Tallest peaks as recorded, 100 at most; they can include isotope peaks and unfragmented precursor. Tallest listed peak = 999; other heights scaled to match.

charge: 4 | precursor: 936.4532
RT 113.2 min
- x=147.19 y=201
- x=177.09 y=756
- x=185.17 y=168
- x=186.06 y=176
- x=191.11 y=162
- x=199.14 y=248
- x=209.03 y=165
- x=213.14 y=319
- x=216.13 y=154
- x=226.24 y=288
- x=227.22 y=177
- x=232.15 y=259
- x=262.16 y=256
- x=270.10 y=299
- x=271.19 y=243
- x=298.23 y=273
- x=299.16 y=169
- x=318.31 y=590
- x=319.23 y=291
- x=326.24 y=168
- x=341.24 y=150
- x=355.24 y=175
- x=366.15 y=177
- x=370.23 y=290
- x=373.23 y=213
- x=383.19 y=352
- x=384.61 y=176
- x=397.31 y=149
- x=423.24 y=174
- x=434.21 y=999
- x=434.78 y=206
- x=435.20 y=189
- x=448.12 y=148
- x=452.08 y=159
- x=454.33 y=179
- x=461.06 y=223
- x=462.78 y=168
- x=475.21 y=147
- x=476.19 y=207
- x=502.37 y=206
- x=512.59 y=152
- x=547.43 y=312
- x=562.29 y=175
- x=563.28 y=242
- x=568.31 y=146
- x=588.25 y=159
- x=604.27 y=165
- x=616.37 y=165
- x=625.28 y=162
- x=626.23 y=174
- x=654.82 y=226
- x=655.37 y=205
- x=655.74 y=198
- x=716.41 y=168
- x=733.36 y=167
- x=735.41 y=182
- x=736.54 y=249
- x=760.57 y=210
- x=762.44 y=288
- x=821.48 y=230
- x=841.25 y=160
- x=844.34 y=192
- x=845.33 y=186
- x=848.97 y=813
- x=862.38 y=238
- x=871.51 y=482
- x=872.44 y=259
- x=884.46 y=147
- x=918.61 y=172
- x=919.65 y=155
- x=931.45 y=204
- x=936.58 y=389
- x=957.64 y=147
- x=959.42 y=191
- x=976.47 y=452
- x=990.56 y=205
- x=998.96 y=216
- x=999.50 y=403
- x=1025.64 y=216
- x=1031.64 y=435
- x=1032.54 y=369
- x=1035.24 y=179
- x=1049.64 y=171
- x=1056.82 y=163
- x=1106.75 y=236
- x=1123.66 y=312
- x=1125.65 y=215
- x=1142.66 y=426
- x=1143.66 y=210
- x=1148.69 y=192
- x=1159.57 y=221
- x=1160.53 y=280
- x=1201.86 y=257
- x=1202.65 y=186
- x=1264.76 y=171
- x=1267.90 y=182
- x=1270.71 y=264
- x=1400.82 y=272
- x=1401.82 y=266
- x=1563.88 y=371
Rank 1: (+57.02)-FNDLGEENFQGLVLIAFSQYLQQC(+57.02)PFDEHVK (confidence 70%)
Ions assigned: 147.19 is y(1) | 177.09 is a(1) | 383.19 is y(3) | 434.21 is b(3) | 512.59 is y(4) | 547.43 is b(4) | 604.27 is b(5) | 716.41 is b(6)-NH3 | 733.36 is b(6) | 862.38 is b(7) | 871.51 is y(7) | 872.44 is y(7) isotope | 959.42 is b(8)-NH3 | 976.47 is b(8) | 1031.64 is y(8) | 1123.66 is b(9) | 1142.66 is y(29)+++ | 1159.57 is y(9) | 1270.71 is y(10)-NH3 | 1400.82 is y(11) | 1401.82 is y(11) isotope | 1563.88 is y(12)

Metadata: Digest: trypsin. Fragmentation was carried out by HCD. Fragment m/z values are accurate only to about 0.5.